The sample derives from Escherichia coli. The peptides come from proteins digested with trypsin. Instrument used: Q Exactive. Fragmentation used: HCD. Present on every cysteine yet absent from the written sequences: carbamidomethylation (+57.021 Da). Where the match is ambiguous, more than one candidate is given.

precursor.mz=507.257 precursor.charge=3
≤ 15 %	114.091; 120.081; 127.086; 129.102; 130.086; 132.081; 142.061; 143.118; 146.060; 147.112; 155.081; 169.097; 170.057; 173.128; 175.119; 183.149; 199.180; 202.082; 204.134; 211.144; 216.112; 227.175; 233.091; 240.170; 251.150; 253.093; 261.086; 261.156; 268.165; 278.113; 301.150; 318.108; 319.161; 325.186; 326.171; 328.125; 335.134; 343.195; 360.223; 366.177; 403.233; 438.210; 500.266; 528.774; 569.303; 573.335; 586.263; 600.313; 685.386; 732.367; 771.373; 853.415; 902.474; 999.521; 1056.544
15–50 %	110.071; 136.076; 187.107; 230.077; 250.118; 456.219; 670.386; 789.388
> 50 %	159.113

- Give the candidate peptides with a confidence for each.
  SVNYGPLGYIHN[Deamidated]GK
Match confidence: firm, 99%
Could also be: none found

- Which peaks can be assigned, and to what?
  m/z 110.07: imm H
m/z 127.09: int(GP-CO)
m/z 129.10: y(1)-H2O
m/z 130.09: y(1)-NH3
m/z 136.08: imm Y
m/z 147.11: y(1)
m/z 155.08: int(GP)
m/z 159.11: a(2)
m/z 169.10: b(2)-H2O
m/z 183.15: int(PL-CO)
m/z 187.11: b(2)
m/z 204.13: y(2)
m/z 211.14: int(PL)
m/z 250.12: int(NY-CO)
m/z 251.15: int(IH)
m/z 253.09: int(HN[Deamidated])
m/z 268.17: int(GPL)
m/z 278.11: int(NY)
m/z 301.15: b(3)
m/z 319.16: y(3)
m/z 325.19: int(GPLG)
m/z 335.13: int(NYG)
m/z 366.18: int(IHN[Deamidated])
m/z 438.21: y(4)-H2O
m/z 456.22: y(4)
m/z 500.27: y(9)(2+)
m/z 528.77: y(10)(2+)
m/z 569.30: y(5)
m/z 732.37: y(6)
m/z 789.39: y(7)
m/z 902.47: y(8)
m/z 999.52: y(9)
m/z 1056.54: y(10)

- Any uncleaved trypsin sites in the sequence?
  Missed cleavages: none.